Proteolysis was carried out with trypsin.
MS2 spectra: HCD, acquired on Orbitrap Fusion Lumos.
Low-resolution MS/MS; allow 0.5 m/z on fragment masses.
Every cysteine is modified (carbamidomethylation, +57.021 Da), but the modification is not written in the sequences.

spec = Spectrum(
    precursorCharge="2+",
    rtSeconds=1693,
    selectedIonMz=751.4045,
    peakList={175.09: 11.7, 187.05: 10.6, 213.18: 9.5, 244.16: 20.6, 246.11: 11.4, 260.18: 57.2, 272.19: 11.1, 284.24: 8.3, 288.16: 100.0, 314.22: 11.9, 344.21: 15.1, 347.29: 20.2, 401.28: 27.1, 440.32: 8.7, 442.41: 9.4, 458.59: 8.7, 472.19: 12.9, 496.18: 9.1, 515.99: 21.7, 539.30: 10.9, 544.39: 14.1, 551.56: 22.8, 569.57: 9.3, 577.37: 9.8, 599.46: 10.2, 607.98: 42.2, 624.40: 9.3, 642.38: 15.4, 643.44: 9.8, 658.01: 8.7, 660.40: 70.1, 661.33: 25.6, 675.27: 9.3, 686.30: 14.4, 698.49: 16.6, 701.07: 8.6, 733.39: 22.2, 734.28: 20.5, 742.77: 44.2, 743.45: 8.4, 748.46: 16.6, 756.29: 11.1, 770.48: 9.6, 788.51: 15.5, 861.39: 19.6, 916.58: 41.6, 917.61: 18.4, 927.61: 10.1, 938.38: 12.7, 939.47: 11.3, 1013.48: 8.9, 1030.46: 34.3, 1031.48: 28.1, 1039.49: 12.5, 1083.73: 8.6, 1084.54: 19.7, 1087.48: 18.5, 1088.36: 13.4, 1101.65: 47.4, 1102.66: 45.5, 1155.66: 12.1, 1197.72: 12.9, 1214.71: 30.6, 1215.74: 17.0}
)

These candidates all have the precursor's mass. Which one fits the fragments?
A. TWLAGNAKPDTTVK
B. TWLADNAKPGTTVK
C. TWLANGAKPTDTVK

Chosen: C (TWLANGAKPTDTVK).

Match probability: 99%
Fragment ions:
| m/z | ion |
|---|---|
| 288.16 | b2 |
| 660.40 | y6 |
| 260.18 | a2 |
| 1101.65 | y11 |
| 742.77 | precursor-18^2 |
| 607.98 | y12^2 |
| 916.58 | y9 |
| 1030.46 | y10 |
| 1214.71 | y12 |
| 1031.48 | y10 13C |
| 401.28 | b3 |
| 661.33 | y6 13C |
| 551.56 | y11^2 |
| 515.99 | y10^2 |
| 347.29 | y3 |
| 917.61 | y9 13C |
| 1215.74 | y12 13C |
| 788.51 | y7 |
| 642.38 | y6-18 |
| 472.19 | b4 |
| 1197.72 | y12-17 |
| 1155.66 | b11 |
| 246.11 | y2 |
| 770.48 | y7-18 |
| 701.07 | y13^2 |